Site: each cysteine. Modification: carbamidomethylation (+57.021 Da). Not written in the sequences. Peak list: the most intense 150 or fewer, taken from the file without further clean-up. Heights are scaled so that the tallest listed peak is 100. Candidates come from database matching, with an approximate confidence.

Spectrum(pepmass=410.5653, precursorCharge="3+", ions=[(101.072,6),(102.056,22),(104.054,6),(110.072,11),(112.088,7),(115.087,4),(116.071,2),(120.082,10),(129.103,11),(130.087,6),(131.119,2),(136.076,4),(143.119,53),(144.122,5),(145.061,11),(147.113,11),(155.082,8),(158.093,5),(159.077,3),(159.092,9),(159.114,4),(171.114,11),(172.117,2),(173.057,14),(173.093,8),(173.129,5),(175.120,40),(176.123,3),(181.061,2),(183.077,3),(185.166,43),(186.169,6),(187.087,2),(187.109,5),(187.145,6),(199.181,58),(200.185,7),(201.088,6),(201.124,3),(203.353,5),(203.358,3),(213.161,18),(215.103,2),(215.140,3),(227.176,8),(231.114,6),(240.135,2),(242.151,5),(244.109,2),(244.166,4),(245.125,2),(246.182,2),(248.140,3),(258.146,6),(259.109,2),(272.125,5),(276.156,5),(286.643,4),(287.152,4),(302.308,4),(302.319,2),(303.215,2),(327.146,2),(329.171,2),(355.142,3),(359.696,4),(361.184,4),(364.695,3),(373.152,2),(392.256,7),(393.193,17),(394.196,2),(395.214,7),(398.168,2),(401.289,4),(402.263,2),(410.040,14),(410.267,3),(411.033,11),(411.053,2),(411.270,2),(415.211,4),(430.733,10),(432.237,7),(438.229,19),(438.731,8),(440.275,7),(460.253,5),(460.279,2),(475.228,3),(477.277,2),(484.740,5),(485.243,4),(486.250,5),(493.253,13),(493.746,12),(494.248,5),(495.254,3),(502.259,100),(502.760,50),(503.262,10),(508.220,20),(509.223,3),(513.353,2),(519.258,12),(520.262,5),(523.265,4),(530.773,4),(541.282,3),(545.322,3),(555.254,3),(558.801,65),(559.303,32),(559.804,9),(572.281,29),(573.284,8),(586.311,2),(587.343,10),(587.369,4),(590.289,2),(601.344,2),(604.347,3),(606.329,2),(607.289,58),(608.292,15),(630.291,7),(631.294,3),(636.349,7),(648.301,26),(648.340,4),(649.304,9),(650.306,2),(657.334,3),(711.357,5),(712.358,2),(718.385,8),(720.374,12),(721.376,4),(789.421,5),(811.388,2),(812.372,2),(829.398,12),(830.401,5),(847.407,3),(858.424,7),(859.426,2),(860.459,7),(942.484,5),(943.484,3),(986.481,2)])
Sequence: IIQFRPGQDR [99%]
Modifications: none
Molecular formula: C54H88N18O15
Explained intensity: 41%
Bond coverage: 7 of 9
Protein: Glucosamine-6-phosphate deaminase 2 (GNPDA2, Q17QL1)
Precursor neutral mass: 1228.674 Da
Order taken from the database: G7-D9
Annotation:
101.072  Imm-Q
112.088  Imm-R-NH3
120.082  Imm-F
158.093  y1-NH3+
175.120  y1+
176.123  y1+ isotope
199.181  a2+
200.185  a2+ isotope
227.176  b2+
286.643  y5++
364.695  y6++
398.168  internal-PGQD
432.237  internal-QFR
438.229  y7++
438.731  y7++ isotope
475.228  y4+
493.253  y8-H2O++
493.746  y8-NH3++
494.248  y8-NH3++ isotope
502.259  y8++
502.760  y8++ isotope
503.262  y8++ 2nd isotope
545.322  internal-IQFR
555.254  y5-NH3+
558.801  y9++
559.303  y9++ isotope
559.804  y9++ 2nd isotope
572.281  y5+
573.284  y5+ isotope
711.357  y6-NH3+
712.358  y6-NH3+ isotope
858.424  y7-NH3+
859.426  y7-NH3+ isotope
986.481  y8-NH3+

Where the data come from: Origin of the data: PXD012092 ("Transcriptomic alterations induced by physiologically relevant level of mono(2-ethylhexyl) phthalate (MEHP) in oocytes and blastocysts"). The material is from Bos taurus. Recorded for this sample: material: in vitro matured oocytes (pool of 200). Protease: trypsin. Source instrument: Q Exactive.